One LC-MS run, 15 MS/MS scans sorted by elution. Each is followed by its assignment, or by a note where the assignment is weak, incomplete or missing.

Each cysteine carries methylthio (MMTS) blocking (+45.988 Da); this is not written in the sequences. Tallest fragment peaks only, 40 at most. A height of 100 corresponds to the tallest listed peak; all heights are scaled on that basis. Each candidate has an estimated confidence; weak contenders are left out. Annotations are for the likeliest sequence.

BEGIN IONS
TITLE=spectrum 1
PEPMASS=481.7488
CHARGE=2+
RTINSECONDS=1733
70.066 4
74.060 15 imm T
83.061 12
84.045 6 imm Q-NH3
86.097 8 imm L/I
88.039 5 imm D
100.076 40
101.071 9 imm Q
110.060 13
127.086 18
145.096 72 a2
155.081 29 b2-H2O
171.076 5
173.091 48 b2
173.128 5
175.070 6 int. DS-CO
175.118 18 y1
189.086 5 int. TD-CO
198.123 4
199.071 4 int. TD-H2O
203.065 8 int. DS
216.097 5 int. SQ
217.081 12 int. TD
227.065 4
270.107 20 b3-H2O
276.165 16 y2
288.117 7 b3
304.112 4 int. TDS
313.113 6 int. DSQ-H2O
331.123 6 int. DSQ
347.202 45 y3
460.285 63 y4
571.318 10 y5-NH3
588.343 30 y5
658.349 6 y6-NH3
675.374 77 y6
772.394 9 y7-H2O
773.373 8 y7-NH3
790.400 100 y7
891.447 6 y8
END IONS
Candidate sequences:
1. ATDSQLATR (0.99)
Modifications: none; Molecular formula: C38H67N13O16; Theoretical neutral mass: 961.4829 Da; Bond coverage: 8 of 8; Protein: V-type proton ATPase subunit H (VMA13, P41807); Precursor neutral mass: 961.483 Da

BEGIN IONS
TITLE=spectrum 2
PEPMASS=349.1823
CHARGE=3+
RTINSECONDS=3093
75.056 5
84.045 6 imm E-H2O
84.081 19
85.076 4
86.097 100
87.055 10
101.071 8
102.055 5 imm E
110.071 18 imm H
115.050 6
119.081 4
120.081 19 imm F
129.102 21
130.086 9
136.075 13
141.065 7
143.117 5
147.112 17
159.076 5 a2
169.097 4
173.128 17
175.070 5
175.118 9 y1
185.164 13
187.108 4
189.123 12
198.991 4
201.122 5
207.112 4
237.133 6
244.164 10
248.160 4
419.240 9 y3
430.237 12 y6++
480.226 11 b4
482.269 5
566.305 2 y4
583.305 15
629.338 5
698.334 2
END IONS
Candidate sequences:
1. GEHRFPFR (0.99)
Modifications: none; Molecular formula: C48H68N16O11; Theoretical neutral mass: 1044.5253 Da; Bond coverage: 4 of 7; Protein: pH-response regulator protein palF/RIM8 (RIM8, P53179); Precursor neutral mass: 1044.525 Da

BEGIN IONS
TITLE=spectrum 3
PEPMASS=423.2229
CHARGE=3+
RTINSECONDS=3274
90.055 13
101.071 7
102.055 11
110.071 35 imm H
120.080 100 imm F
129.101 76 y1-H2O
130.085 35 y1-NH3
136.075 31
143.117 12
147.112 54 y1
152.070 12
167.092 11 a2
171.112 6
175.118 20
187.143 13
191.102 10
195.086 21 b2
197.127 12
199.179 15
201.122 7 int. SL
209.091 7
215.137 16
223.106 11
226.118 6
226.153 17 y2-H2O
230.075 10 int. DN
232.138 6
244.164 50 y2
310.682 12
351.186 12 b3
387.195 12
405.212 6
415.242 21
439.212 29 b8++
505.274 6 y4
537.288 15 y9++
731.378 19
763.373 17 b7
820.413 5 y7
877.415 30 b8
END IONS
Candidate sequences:
1. GHRPSLDNFPK (0.99)
Modifications: none; Molecular formula: C56H86N18O16; Theoretical neutral mass: 1266.6469 Da; Bond coverage: 7 of 10; Protein: Probable phospholipid-transporting ATPase DNF3 (DNF3, Q12674); Precursor neutral mass: 1266.647 Da

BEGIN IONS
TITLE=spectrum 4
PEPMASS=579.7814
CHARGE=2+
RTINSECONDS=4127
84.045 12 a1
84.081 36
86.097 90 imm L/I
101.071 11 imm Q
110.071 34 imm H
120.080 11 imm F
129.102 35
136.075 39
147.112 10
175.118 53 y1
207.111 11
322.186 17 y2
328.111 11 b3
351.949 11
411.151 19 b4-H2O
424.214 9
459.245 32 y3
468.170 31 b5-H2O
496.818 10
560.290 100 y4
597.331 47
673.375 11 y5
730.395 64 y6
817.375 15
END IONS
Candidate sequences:
1. (-17.03)-QTDTGITHFR (0.99)
Modifications: cyclisation to pyroglutamate on the N-terminus; Molecular formula: C50H75N15O17; Theoretical neutral mass: 1157.5465 Da; Bond coverage: 7 of 9; Protein: Pre-mRNA-splicing factor 8 (PRP8, P33334); Precursor neutral mass: 1157.548 Da

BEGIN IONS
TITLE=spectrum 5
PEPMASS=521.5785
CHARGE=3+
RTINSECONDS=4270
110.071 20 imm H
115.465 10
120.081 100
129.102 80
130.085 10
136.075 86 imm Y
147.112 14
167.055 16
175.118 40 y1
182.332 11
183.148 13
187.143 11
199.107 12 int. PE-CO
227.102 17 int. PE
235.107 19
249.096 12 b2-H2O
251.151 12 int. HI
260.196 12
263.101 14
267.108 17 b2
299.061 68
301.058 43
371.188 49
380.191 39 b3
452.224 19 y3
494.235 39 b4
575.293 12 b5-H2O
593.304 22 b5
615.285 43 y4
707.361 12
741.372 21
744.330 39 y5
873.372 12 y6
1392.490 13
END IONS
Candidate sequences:
1. EHINVPEEYYNR (0.99)
Modifications: none; Molecular formula: C69H99N19O23; Theoretical neutral mass: 1561.7161 Da; Bond coverage: 9 of 11; Protein: Protein ECM25 (ECM25, P32525); Precursor neutral mass: 1561.714 Da

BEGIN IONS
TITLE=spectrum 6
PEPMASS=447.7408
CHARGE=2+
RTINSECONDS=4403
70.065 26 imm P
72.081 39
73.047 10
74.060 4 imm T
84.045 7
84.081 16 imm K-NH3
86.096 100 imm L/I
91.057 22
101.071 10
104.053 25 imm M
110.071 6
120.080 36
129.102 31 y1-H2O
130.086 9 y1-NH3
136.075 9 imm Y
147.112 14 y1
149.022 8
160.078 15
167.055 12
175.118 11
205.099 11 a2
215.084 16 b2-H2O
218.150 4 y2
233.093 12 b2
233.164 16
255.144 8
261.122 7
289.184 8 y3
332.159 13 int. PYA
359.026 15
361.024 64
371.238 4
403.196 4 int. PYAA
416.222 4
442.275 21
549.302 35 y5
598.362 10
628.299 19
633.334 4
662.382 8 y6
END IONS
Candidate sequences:
1. MTIPYAAK (0.99)
Modifications: none; Molecular formula: C41H67N9O11S; Theoretical neutral mass: 893.4681 Da; Bond coverage: 5 of 7; Protein: DNA-directed RNA polymerase III subunit RPC2 (RET1, P22276); Precursor neutral mass: 893.467 Da

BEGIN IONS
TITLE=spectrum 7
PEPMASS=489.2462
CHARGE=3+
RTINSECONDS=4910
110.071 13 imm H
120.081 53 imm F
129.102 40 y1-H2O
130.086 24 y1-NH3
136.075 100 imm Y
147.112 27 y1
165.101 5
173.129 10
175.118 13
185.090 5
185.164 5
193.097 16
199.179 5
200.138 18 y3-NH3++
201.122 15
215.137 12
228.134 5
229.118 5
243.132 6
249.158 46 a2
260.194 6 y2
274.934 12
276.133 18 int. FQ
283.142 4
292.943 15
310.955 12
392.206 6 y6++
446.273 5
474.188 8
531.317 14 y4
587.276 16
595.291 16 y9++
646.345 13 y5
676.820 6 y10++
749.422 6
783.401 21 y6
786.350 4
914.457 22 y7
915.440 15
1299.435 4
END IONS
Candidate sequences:
1. LYFQMHDDRLK (0.99)
Modifications: none; Molecular formula: C66H100N18O18S; Theoretical neutral mass: 1464.7184 Da; Bond coverage: 8 of 10; Protein: N-terminal acetyltransferase A complex subunit NAT1 (NAT1, P12945); Precursor neutral mass: 1464.717 Da

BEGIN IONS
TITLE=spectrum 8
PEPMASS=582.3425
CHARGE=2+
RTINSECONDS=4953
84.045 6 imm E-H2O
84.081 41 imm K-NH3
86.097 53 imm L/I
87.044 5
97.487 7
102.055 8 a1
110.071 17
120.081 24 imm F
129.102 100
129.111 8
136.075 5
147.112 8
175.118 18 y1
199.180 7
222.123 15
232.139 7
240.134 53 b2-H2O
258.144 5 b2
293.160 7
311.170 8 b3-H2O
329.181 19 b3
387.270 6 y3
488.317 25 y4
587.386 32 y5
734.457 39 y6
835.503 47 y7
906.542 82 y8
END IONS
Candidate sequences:
1. EKATFVTLVR (0.99)
Modifications: none; Molecular formula: C53H90N14O15; Theoretical neutral mass: 1162.6710 Da; Bond coverage: 7 of 9; Protein: Alpha-1,2 mannosyltransferase KTR1 (KTR1, P27810); Precursor neutral mass: 1162.670 Da

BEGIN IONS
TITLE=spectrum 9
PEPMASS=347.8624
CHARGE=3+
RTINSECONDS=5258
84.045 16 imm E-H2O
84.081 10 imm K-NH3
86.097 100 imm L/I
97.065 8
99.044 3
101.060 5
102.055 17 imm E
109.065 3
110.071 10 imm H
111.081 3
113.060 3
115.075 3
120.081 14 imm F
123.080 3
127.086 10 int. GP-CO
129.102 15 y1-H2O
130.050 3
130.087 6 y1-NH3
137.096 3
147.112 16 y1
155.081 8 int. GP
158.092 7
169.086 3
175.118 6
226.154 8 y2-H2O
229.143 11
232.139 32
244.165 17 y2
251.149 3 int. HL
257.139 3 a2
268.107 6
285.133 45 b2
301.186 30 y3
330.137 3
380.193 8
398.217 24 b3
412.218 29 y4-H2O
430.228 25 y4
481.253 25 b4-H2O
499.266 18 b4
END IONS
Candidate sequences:
1. FHLTIEGPK (0.99)
Modifications: none; Molecular formula: C49H76N12O13; Theoretical neutral mass: 1040.5655 Da; Bond coverage: 7 of 8; Protein: V-type proton ATPase catalytic subunit A (VMA1, P17255); Precursor neutral mass: 1040.565 Da

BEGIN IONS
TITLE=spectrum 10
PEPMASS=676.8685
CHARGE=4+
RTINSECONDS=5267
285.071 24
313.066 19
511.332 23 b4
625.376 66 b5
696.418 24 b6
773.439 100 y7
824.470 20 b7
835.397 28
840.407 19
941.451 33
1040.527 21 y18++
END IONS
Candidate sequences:
1. RIIQNAQQTFHIDHTKPSDLTIK (0.60)
2. another sequence or form (0.40)
Precursor neutral mass: 2703.445 Da

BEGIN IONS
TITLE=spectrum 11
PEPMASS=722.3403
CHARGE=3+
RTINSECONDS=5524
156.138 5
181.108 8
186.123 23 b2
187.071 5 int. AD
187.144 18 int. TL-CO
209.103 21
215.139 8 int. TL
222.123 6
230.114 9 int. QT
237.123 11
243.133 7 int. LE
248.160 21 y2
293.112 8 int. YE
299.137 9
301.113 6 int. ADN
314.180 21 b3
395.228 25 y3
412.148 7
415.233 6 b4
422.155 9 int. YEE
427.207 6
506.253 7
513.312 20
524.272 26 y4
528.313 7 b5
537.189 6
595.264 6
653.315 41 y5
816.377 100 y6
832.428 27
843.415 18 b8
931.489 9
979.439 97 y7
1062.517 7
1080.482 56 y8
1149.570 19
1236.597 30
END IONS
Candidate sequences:
1. GKQTLEADNQTYYEEFTK (0.99)
Modifications: none; Molecular formula: C95H141N23O35; Theoretical neutral mass: 2163.9960 Da; Bond coverage: 12 of 17; Protein: Ribosome biogenesis protein MAK21 (MAK21, Q12176); Precursor neutral mass: 2163.999 Da

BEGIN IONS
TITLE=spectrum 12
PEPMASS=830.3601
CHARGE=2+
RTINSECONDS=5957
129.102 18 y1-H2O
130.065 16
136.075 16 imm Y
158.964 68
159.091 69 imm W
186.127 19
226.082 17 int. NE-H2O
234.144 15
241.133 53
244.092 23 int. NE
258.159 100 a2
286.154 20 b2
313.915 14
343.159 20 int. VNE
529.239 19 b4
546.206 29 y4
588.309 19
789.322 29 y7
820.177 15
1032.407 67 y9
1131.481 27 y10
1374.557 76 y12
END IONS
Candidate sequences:
1. WVNEVNEGSVSCYK (0.90)
Modifications: only the fixed ones; Molecular formula: C71H106N18O24S2; Theoretical neutral mass: 1658.7069 Da; Bond coverage: 5 of 13; Protein: Rab proteins geranylgeranyltransferase component A (MRS6, P32864); Precursor neutral mass: 1658.706 Da

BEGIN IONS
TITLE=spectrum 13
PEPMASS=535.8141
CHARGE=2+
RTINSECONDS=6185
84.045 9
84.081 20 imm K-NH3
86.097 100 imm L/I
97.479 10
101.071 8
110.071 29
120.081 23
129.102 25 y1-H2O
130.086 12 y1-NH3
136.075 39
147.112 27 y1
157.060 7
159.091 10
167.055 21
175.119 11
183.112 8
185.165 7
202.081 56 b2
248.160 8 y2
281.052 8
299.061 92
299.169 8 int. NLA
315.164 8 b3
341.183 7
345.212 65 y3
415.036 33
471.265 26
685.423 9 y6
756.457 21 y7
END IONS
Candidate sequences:
1. SNLANLLPTK (0.99)
Modifications: none; Molecular formula: C47H83N13O15; Theoretical neutral mass: 1069.6132 Da; Bond coverage: 6 of 9; Protein: Nucleoporin NUP157 (NUP157, P40064); Precursor neutral mass: 1069.614 Da

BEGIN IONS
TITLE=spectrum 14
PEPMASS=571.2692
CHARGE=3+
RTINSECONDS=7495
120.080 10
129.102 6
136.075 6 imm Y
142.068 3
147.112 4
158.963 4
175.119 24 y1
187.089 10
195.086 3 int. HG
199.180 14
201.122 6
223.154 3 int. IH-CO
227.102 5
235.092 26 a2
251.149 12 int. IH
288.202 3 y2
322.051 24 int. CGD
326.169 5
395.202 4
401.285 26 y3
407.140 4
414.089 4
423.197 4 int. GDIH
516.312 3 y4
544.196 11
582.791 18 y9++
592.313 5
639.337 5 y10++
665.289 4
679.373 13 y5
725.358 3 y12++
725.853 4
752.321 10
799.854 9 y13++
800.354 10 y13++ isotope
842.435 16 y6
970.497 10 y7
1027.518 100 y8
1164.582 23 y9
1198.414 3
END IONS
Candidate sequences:
1. ICGDIHGQYYDLLR (0.99)
Modifications: only the fixed ones; Molecular formula: C75H114N20O22S2; Theoretical neutral mass: 1710.7858 Da; Bond coverage: 12 of 13; Protein: Serine/threonine-protein phosphatase PP1-2 (GLC7, P32598); Precursor neutral mass: 1710.786 Da

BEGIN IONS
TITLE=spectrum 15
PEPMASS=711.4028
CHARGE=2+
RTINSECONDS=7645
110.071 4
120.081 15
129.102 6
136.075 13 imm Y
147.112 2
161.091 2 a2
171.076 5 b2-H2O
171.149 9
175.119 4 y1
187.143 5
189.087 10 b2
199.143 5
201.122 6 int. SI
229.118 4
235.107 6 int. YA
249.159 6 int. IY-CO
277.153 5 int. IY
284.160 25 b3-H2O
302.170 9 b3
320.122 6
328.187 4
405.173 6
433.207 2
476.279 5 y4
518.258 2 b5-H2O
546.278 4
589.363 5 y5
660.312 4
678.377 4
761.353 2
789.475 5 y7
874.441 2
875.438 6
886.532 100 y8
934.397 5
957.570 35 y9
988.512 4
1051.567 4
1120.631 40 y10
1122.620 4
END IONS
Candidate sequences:
1. TSIYAPSLITLSR (0.99)
Modifications: none; Molecular formula: C64H108N16O20; Theoretical neutral mass: 1420.7926 Da; Bond coverage: 8 of 12; Protein: KH domain-containing protein YLL032C (YLL032C, Q07834); Precursor neutral mass: 1420.791 Da

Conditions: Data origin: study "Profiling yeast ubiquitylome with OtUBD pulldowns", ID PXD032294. Derived from Saccharomyces cerevisiae. Sample conditions: material: whole cell lysate, affinity pulldown eluate; medium: YPD; time: mid-exponential phase. Cleaved with trypsin. Measured on Q Exactive.